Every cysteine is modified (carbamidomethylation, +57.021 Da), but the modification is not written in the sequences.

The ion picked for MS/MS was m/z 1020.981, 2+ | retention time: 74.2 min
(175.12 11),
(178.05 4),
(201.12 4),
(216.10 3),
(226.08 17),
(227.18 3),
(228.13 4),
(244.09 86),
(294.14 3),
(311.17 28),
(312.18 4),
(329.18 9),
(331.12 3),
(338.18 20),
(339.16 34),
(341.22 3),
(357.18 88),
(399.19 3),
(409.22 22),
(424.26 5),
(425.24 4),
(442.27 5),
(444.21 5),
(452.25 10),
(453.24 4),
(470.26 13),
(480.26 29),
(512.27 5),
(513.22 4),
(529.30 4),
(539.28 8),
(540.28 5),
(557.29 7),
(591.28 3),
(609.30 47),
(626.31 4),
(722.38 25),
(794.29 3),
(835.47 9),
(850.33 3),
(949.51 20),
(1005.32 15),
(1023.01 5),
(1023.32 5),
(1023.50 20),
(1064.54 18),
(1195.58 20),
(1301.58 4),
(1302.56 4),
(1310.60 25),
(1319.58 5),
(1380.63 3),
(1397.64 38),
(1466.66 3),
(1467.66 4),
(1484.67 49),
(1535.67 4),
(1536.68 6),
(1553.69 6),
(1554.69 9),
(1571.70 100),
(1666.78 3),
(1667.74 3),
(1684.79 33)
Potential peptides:
#1 ENILSSSDMDNLIEAAYR - firm, 99%
Monoisotopic mass: 2039.9470 Da; Explained intensity: 84%; Cleavages seen: 16 of 17; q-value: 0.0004; Source protein: Phycobilisome rod-core linker polypeptide CpcG (cpcG, P73093)
Fragment matches: 1571.70 (y14); 357.18 (b3); 244.09 (b2); 1484.67 (y13); 609.30 (y5); 1397.64 (y12); 339.16 (b3-H2O); 1684.79 (y15); 480.26 (y4); 1310.60 (y11); 722.38 (y6); 409.22 (y3); 1195.58 (y10); 338.18 (y2); 949.51 (y8); 1064.54 (y9); 226.08 (b2-H2O); 470.26 (b4); 175.12 (y1); 452.25 (b4-H2O); 329.18 (a3); 835.47 (y7); 1554.69 (y14-H2O M+1); 539.28 (b5-H2O); 557.29 (b5); 1553.69 (y14-H2O); 442.27 (a4); 1319.58 (b12); 626.31 (b6-H2O); 1301.58 (b12-H2O); 201.12 (int LS); 1467.66 (y13-H2O M+1); 529.30 (a5); 228.13 (int NI); 1666.78 (y15-H2O); 341.22 (int NIL); 227.18 (int IL); 1466.66 (y13-H2O); 591.28 (y5-H2O); 216.10 (a2)

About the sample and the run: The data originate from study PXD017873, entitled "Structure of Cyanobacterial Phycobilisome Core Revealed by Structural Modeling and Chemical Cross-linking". The biological material was derived from Synechocystis sp. PCC 6803 substr. GT-S. Phycobilisome core was cross-linked with BS3-H12/D12 (10-, 50- or 100-fold excess), quenched with Tris, desalted and acetone precipitated. It was reduced with TCEP, alkylated with iodoacetamide and digested with Lys-C and trypsin, then analysed by LC-MS/MS on a Q Exactive HF. Conditions of this sample: treatment: BS3 chemical cross-linking. Protein digestion was performed with trypsin. Mass spectrometer used: Q Exactive HF.